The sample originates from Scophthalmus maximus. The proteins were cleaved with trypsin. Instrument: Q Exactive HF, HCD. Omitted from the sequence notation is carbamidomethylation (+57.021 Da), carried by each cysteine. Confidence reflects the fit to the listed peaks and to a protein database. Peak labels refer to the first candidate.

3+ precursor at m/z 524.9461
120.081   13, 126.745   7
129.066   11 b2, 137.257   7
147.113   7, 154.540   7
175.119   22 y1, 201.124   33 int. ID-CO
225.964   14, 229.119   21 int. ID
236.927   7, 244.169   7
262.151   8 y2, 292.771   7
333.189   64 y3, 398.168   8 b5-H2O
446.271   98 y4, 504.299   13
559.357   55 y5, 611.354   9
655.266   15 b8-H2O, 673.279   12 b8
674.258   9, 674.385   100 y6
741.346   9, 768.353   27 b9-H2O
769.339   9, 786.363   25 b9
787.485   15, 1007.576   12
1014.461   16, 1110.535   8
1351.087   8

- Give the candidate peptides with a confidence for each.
  GAGTEEAGLIDILASR
Confidence in the match: almost certain, 99%
Other possibilities: none